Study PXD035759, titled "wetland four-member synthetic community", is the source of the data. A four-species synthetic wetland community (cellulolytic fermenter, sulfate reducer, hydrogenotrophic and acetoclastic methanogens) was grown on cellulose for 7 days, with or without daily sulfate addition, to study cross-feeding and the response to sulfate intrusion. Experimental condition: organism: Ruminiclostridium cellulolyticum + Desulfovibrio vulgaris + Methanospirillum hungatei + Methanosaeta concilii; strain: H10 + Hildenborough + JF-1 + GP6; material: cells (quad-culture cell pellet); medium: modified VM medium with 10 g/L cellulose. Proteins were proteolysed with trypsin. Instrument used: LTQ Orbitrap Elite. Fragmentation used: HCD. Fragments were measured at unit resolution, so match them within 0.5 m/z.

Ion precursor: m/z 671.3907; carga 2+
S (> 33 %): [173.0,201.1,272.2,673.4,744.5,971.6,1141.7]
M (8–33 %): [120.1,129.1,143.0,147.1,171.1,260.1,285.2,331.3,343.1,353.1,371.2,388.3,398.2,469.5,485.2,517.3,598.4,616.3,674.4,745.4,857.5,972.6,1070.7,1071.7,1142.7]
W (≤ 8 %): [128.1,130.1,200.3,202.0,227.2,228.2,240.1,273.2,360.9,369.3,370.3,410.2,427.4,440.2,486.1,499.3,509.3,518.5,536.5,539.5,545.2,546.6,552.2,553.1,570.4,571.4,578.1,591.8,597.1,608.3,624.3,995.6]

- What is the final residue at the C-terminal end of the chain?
  K, lysine.

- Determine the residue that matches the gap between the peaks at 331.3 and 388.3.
  The difference is 57.0, which corresponds to glycine (G), residue mass 57.0.

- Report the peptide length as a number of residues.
  Residue count: 14.

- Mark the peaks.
  147.1	y1+
260.1	y2+
331.3	y3+
388.3	y4+
517.3	y5+
616.3	y6+
673.4	y7+
744.5	y8+
857.5	y9+
971.6	y10+
1070.7	y11+
1141.7	y12+
201.1	b2+
272.2	b3+
371.2	b4+
485.2	b5+
598.4	b6+
129.1	y1-H2O+
499.3	y5-H2O+
353.1	b4-H2O+
173.0	a2+
570.4	a6+
518.5	y5+ iso1
674.4	y7+ iso1
745.4	y8+ iso1
972.6	y10+ iso1
1071.7	y11+ iso1
1142.7	y12+ iso1

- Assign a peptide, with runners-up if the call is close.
  TVAVNLAGVEGALK - 99%

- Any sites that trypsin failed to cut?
  Zero.

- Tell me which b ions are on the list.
  b2, b3, b4, b5 and b6.